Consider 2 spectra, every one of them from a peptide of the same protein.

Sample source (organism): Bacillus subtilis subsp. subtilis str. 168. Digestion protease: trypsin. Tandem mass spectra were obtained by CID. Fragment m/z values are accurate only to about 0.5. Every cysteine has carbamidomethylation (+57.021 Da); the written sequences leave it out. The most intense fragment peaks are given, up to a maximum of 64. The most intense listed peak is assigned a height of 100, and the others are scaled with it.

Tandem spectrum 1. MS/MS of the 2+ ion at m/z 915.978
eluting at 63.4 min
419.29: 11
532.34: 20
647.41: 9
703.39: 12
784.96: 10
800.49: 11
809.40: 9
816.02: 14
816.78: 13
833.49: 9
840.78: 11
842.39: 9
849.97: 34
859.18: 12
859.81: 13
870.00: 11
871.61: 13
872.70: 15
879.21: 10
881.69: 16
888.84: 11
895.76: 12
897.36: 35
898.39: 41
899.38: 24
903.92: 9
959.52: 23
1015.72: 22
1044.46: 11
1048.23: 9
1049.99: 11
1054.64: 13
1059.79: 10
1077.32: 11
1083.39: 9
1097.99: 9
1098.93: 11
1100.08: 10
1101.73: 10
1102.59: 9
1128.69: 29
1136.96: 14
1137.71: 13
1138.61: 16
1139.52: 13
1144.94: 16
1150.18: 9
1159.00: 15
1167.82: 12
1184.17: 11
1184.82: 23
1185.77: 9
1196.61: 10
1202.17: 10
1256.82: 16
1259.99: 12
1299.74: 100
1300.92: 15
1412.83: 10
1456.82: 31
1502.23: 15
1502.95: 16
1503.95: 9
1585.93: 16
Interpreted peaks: 703.39 y6, 1184.82 y11, 1299.74 y12, 1412.83 y13, 419.29 b4, 532.34 b5, 647.41 b6, 1015.72 b10, 1128.69 b11, 1256.82 b12, 1456.82 b14, 1585.93 b15, 898.39 b9-H2O, 899.38 b9-H2O 13C, 1185.77 y11 13C, 1300.92 y12 13C
Ranking:
1. GTFIIDPDGVIQTVEIN: high, 99%

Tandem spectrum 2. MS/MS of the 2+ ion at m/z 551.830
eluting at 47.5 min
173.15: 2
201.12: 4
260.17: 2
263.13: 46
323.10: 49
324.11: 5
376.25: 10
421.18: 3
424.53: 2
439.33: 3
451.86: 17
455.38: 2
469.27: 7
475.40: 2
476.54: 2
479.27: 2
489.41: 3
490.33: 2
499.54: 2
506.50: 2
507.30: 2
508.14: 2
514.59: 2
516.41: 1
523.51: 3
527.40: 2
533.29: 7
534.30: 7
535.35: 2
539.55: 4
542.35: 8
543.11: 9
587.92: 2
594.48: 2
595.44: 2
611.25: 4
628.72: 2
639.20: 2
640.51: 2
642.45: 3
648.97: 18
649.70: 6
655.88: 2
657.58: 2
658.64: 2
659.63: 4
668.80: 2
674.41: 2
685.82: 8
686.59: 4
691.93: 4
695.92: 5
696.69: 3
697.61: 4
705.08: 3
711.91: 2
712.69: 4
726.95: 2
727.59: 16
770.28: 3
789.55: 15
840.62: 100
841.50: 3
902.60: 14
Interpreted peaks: 263.13 y2, 376.25 y3, 789.55 y7, 902.60 y8, 451.86 y8 2+, 201.12 b2, 727.59 b7, 840.62 b8, 173.15 a2, 543.11 precursor-H2O 2+, 841.50 b8 13C
Ranking:
1. SLIGKEVLPF: high, 99%

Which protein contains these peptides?
Alkyl hydroperoxide reductase C (ahpC, P80239).

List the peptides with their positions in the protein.
SLIGKEVLPF (2-11), GTFIIDPDGVIQTVEIN (121-137).

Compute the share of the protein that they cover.
The sequence coverage is 27 of 187 residues, equal to 14%.